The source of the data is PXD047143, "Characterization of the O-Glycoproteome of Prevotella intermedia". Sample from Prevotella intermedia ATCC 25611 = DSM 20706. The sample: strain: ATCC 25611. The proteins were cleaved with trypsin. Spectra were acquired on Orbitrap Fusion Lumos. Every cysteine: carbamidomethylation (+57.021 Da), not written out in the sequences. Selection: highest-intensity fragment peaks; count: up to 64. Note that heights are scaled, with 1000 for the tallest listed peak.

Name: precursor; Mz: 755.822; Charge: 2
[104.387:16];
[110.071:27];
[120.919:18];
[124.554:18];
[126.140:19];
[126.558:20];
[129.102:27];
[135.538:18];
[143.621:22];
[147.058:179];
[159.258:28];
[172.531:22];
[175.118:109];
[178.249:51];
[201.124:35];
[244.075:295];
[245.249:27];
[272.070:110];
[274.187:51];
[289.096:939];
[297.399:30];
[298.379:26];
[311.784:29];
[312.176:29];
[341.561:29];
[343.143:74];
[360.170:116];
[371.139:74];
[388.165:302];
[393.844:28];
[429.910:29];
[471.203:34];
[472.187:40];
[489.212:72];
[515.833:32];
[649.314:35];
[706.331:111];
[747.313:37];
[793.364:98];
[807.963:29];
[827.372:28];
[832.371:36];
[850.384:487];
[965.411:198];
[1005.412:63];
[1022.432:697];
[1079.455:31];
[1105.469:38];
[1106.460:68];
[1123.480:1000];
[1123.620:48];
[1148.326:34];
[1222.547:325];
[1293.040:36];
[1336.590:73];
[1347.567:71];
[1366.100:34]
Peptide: [Carbamyl]-MNVTGDGSGCNTVR
Estimated confidence: moderate
Precursor neutral mass: 1509.629 Da
Fragment matches: 175.118 is y1, 274.187 is y2, 649.314 is y5, 706.331 is y6, 793.364 is y7, 850.384 is y8, 965.411 is y9, 1022.432 is y10, 1123.480 is y11, 1222.547 is y12, 1336.590 is y13, 289.096 is b2, 388.165 is b3, 489.212 is b4, 832.371 is y8-H2O, 1005.412 is y10-NH3, 1105.469 is y11-H2O, 1106.460 is y11-NH3, 272.070 is b2-NH3, 371.139 is b3-NH3, 471.203 is b4-H2O, 472.187 is b4-NH3, 147.058 is a1, 360.170 is a3, 747.313 is precursor-NH3²⁺, 201.124 is VT internal